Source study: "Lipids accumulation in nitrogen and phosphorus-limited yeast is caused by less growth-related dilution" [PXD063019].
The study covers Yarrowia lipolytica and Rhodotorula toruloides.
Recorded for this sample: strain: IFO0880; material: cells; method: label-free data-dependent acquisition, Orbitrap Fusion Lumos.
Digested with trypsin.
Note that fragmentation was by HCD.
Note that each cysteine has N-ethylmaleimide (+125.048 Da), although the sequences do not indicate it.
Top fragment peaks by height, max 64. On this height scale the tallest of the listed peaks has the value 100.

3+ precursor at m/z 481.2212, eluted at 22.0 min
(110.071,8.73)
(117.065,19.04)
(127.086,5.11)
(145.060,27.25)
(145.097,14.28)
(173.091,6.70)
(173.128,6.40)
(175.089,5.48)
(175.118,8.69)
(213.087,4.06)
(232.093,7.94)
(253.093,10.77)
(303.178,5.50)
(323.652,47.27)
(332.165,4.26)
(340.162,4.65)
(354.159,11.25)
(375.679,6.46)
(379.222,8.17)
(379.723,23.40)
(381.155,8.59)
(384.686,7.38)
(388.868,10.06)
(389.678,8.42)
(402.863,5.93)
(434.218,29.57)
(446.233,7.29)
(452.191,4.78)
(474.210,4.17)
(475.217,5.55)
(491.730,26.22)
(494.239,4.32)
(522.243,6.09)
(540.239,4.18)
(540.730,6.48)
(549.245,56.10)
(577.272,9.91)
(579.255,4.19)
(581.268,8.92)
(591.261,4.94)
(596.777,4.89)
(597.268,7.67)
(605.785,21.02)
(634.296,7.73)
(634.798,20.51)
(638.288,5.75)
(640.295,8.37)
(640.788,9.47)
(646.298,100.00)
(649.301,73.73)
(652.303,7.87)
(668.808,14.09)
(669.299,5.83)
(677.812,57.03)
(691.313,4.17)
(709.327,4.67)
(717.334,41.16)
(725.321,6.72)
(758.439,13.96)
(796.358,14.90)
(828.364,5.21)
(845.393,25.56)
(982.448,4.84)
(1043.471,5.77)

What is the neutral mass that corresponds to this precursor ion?
1440.642 Da, from (m/z − 1.00728) × 3.

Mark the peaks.
y1 +R (175.12) | y2 +Q (303.18) | y3 +M (434.22) | y4 +D (549.25) | y5 +P (646.30) | y5(2+) (323.65) | y6 +A (717.33) | y7 +Q (845.39) | y8 +H (982.45) | y8(2+) (491.73) | y10(2+) +ID (605.79) | y11(2+) +S (649.30) | y12(2+) +G (677.81) | b2 +SG (145.06) | b3 +S (232.09) | b6 +IDH (597.27) | b7 +Q (725.32) | b8 +A (796.36) | y7-NH3 (828.36) | y9-H2O(2+) (540.24) | y9-NH3(2+) (540.73) | y10-H2O(2+) (596.78) | y11-H2O(2+) (640.30) | y11-NH3(2+) (640.79) | y12-H2O(2+) (668.81) | y12-NH3(2+) (669.30) | b6-H2O (579.26) | b7-H2O(2+) (354.16) | b8-H2O(2+) (389.68) | a2 (117.07) | parent-H2O(3+) (475.22) | int(PD) (213.09) | int(DH) (253.09) | int(DHQA) (452.19) | int(IDHQ) (494.24) | Imm-H (110.07)

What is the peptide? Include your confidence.
SGSIDHQAPDMQR 99%

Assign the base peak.
Peak at m/z 646.298, assigned y5: the last 5 residues (PDMQR), charge 1+.

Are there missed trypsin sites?
Count: 0.

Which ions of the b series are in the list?
b2, b3, b6, b7 and b8.

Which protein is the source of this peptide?
Uncharacterized protein (FGENESH: predicted gene_7.223, A0A0K3CH97, Rhodotorula toruloides), residues 356 to 368.